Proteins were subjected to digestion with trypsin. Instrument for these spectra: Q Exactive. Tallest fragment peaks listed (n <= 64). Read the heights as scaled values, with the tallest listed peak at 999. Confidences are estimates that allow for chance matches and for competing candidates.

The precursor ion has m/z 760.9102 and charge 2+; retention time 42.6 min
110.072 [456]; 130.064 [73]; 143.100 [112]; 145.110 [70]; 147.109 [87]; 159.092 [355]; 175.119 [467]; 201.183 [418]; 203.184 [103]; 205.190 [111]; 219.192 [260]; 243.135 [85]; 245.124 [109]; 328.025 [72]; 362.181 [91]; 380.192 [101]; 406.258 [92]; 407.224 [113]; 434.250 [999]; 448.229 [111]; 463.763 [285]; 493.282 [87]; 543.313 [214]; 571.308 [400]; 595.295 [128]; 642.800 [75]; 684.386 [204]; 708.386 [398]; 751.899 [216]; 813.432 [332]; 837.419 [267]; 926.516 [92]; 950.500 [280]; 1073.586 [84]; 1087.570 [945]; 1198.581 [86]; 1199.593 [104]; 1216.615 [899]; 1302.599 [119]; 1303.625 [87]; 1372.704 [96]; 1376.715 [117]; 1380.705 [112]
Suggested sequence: [iTRAQ8plex]-EHLELFWSR
Conf.: 99%
Modified residues: an iTRAQ 8-plex tag on the N-terminus
Formula: C64[13C]7H105N18[15N]O18
Calculated monoisotopic mass: 1519.8090 Da
Precursor error: -2.1 ppm
Share of listed intensity explained: 68%
Bonds covered: 7 of 8
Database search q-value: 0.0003
Identified fragments: [(110.07, "immonium H"), (159.09, "immonium W"), (175.12, "y1"), (245.12, "y2-NH3"), (362.18, "int(HLE-H2O)"), (380.19, "int(HLE)"), (406.26, "a1"), (407.22, "b4++"), (434.25, "b1"), (448.23, "y3"), (463.76, "b5++"), (543.31, "a2"), (571.31, "b2"), (595.30, "y4"), (684.39, "b3"), (708.39, "y5"), (751.90, "p-H2O++"), (813.43, "b4"), (837.42, "y6"), (926.52, "b5"), (950.50, "y7"), (1073.59, "b6"), (1087.57, "y8")]